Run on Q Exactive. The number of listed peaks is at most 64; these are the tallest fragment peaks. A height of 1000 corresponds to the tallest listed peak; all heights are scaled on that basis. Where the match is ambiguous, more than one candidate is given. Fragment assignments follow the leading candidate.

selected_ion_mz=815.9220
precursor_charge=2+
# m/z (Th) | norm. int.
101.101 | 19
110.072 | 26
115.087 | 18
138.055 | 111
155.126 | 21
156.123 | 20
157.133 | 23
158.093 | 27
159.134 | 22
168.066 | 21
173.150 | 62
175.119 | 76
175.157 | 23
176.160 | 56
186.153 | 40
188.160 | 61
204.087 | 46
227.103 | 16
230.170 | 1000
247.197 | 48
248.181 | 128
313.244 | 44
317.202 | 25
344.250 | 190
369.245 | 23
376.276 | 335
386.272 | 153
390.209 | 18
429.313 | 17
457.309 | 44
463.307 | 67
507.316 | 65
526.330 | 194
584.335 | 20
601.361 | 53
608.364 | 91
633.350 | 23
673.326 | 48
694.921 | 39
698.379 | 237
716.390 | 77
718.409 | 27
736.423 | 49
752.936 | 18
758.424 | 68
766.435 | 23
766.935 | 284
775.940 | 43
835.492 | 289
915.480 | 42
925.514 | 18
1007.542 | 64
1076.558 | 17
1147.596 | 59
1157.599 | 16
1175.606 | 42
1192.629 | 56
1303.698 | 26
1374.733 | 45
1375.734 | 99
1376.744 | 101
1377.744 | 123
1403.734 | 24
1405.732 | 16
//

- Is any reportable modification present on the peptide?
  Yes, list a TMT 6/10/11-plex tag on the N-terminus, phosphorylation on S3 and a TMT 6/10/11-plex tag on K10.

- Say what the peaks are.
  m/z 376.276: y1 +K(+229.16)
m/z 507.316: y2 +M
m/z 608.364: y3 +T
m/z 736.423: y4 +Q
m/z 835.492: y5 +V
m/z 1007.542: y7 +GD
m/z 386.272: b1 +(+229.16)-R
m/z 457.309: b2 +A
m/z 718.409: y4-H2O
m/z 1076.558: y8-H3PO4
m/z 1147.596: y9-H3PO4
m/z 526.330: b3-H3PO4
m/z 698.379: b5-H3PO4
m/z 925.514: b7-H3PO4
m/z 1157.599: b9-H3PO4
m/z 429.313: a2
m/z 766.935: precursor-H3PO4++
m/z 230.170: whole tag

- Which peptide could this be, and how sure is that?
  1) (+229.16)-RAS(+79.97)GDVQTMK(+229.16) (confidence 0.99)

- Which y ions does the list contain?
  y1, y2, y3, y4, y5 and y7.